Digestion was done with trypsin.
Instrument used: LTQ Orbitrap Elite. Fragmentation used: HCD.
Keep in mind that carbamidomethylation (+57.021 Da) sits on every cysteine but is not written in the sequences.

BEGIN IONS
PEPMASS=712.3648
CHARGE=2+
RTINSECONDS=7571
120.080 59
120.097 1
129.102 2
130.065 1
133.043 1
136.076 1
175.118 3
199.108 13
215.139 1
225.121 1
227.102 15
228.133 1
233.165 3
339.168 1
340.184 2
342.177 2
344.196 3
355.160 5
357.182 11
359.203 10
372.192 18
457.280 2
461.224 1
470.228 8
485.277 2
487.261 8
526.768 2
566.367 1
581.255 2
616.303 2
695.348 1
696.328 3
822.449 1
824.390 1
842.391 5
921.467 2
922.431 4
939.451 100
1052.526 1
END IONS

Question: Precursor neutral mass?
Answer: By the relation M = (m/z − 1.00728) × 2, M is 1422.715 Da.

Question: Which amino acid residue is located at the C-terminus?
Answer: Arginine (R)

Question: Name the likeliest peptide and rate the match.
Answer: [Gln->pyro-Glu]-QIFLPEPEQPSR, probability 0.99

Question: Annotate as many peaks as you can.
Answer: 939.451 (y8+); 120.080 (imm(F)); 372.192 (b3+); 227.102 (int PE); 199.108 (int PE-CO); 357.182 (y6++); 359.203 (y3+); 470.228 (y8++); 487.261 (y4+); 842.391 (y7+); 355.160 (b3-NH3+); 922.431 (y8-NH3+); 344.196 (a3+); 696.328 (y6-NH3+); 175.118 (y1+); 342.177 (y3-NH3+); 581.255 (int PEPEQ); 616.303 (y5+); 526.768 (y9++); 340.184 (int LPE); 485.277 (b4+); 457.280 (a4+); 824.390 (y7-H2O+); 461.224 (y8-H2O++); 695.348 (y6-H2O+); 225.121 (b2+); 1052.526 (y9+)

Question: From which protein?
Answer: Integrin alpha-IIb (ITGA2B, P08514), residues 891 to 902.

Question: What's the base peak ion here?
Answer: m/z 939.451 represents y8+, namely the last 8 residues (PEPEQPSR), charge 1+.

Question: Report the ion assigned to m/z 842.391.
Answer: It is y7+ at m/z 842.391: the last 7 residues (EPEQPSR), charge 1+.